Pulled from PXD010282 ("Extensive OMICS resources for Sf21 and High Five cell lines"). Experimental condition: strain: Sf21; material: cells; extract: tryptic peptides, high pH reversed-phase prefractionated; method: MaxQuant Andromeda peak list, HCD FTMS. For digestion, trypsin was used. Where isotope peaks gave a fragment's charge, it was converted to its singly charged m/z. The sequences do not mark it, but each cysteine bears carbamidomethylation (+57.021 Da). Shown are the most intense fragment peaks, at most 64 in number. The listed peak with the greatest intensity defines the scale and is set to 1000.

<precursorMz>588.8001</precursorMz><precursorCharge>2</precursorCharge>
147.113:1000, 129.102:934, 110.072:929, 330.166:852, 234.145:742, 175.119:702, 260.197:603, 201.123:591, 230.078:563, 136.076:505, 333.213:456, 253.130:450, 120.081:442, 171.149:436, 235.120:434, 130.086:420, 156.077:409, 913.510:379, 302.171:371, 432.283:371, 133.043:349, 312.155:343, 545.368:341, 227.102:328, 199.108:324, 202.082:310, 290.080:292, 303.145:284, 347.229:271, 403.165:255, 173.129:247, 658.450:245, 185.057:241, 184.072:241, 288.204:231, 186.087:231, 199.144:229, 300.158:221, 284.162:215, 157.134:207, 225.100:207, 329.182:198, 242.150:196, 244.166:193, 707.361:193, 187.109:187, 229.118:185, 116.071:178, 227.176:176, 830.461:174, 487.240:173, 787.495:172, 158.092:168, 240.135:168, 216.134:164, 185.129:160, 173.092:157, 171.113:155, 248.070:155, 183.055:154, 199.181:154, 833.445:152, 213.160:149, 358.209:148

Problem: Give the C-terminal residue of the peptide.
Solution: Lysine, K.

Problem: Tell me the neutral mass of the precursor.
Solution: Taking the proton mass 1.00728 off the m/z and then multiplying by 2 gives 1175.586 Da.

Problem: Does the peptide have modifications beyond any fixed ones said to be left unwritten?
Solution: No, none.

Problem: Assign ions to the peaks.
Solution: y1-H2O = 129.102, y1-NH3 = 130.086, immonium C(cam) = 133.043, y1 = 147.113, a2 = 202.082, y2-H2O = 216.134, b2 = 230.078, y2 = 234.145, y3 = 333.213, internal CEI = 403.165, y4 = 432.283, y5 = 545.368, y6 = 658.450, y7 = 787.495

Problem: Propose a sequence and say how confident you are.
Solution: NDCEIIVVSK (0.99)

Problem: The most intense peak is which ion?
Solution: m/z 147.113 is due to y1, that is, the last residue (K), charge 1+.

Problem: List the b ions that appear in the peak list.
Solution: b2.